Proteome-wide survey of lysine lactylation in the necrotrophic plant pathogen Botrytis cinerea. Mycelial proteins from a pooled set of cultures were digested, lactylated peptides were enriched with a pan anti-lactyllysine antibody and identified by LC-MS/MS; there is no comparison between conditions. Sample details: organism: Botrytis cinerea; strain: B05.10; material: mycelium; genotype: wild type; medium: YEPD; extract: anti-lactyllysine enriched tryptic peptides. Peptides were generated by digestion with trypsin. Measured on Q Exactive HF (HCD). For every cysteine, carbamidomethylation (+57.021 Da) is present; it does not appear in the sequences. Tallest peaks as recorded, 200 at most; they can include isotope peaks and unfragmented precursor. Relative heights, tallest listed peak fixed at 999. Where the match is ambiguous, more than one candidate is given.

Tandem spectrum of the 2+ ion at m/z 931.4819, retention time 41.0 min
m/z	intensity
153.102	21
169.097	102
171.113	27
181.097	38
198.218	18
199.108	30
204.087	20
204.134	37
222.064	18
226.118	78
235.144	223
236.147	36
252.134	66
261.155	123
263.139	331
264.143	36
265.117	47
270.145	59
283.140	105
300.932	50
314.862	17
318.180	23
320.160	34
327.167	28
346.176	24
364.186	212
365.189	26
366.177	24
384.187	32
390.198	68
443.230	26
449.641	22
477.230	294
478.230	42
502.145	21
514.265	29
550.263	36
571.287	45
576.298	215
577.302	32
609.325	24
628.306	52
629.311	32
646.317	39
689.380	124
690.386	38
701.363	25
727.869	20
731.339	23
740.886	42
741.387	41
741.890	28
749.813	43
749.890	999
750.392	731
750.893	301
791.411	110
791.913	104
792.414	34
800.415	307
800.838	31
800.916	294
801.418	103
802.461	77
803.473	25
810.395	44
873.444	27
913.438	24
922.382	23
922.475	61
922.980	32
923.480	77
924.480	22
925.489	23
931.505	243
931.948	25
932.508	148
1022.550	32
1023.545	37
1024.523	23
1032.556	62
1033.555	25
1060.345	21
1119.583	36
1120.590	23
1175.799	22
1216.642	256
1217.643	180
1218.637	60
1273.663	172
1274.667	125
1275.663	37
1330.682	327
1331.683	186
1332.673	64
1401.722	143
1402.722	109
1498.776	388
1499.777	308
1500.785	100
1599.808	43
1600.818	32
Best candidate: VYTPAGGPSTEIIVSEGGK
Probability: 99%
Close rivals: none
Mods: none
Chemical formula: C82H132N20O29
Calculated mass: 1860.9469 Da
Precursor error: +1.3 ppm
Intensity explained: 87%
Cleavages seen: 15 of 18
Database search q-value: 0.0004
Stretches of unproven order: V1-Y2, T10-E11, G18-K19
Ion assignments:
169.097 int(PA)
171.113 int(TP-CO)
181.097 int(TP-H2O)
199.108 int(TP)
204.134 y2
226.118 int(PAG)
235.144 a2
236.147 a2 13C
252.134 int(TPA-H2O)
261.155 y3
263.139 b2
264.143 b2 13C
265.117 int(YT)
270.145 int(TPA)
283.140 int(PAGG)
327.167 int(TPAG)
346.176 b3-H2O
364.186 b3
365.189 b3 13C
390.198 y4
443.230 b4-H2O
477.230 y5
478.230 y5 13C
514.265 b5-H2O
571.287 b6-H2O
576.298 y6
577.302 y6 13C
628.306 b7-H2O
629.311 b7-H2O 13C
646.317 b7
689.380 y7
690.386 y7 13C
701.363 y15(2+)
740.886 y16-H2O(2+)
741.387 y16-H2O(2+) 13C
741.890 y16-H2O(2+) 13C2
749.890 y16(2+)
750.392 y16(2+) 13C
750.893 y16(2+) 13C2
791.411 y17-H2O(2+)
791.913 y17-H2O(2+) 13C
792.414 y17-H2O(2+) 13C2
800.415 y17(2+)
800.916 y17(2+) 13C
801.418 y17(2+) 13C2
802.461 y8
913.438 b10-H2O
922.475 parent-H2O(2+)
922.980 parent-H2O(2+) 13C
1032.556 y10
1033.555 y10 13C
1119.583 y11
1120.590 y11 13C
1216.642 y12
1217.643 y12 13C
1218.637 y12 13C2
1273.663 y13
1274.667 y13 13C
1275.663 y13 13C2
1330.682 y14
1331.683 y14 13C
1401.722 y15
1402.722 y15 13C
1498.776 y16
1499.777 y16 13C
1500.785 y16 13C2
1599.808 y17
1600.818 y17 13C